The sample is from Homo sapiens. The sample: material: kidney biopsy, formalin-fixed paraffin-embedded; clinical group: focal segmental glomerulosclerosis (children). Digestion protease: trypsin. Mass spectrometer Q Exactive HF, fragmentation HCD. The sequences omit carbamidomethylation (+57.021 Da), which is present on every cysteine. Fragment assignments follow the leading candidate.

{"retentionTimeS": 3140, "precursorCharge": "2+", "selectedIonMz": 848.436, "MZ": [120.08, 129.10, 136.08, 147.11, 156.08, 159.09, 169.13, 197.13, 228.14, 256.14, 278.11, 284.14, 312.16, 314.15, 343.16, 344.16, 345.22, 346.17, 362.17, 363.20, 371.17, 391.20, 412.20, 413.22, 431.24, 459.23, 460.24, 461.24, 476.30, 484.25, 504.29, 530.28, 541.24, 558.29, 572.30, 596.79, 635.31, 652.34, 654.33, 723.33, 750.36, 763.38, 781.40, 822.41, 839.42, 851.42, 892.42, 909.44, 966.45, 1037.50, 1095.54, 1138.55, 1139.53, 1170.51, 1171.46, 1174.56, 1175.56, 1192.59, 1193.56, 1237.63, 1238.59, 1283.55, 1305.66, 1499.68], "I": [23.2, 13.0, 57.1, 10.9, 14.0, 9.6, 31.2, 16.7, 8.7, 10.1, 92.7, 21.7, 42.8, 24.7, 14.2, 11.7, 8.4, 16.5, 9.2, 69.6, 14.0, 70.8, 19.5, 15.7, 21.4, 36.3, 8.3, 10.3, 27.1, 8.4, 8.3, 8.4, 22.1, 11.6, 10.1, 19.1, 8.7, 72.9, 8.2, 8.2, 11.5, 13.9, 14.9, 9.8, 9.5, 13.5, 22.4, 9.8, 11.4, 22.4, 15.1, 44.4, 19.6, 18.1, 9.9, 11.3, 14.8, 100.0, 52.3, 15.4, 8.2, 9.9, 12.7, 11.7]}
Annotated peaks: 156.08 [y1]; 371.17 [y3]; 484.25 [y4]; 652.34 [y6]; 781.40 [y7]; 909.44 [y8]; 1095.54 [y9]; 1192.59 [y10]; 596.79 [y10(2+)]; 1305.66 [y11]; 278.11 [b3]; 391.20 [b4]; 504.29 [b5]; 635.31 [y6-17]; 763.38 [y7-18]; 892.42 [y8-17]; 1174.56 [y10-18]; 1175.56 [y10-17]; 363.20 [a4]; 839.42 [parent-18(2+)]; 228.14 [internal-LN]; 256.14 [internal-PW-28]; 284.14 [internal-PW]; 412.20 [internal-PWQ]; 136.08 [imm Y]; 159.09 [imm W]
Proposed peptides:
1) GGYILPWQEPALNTH, 99%
Chemical formula: C79H114N20O22 | Matched intensity: 52% | Cleavages seen: 10 of 14 | Taxon: Homo sapiens | Neutral mass: 1694.857 Da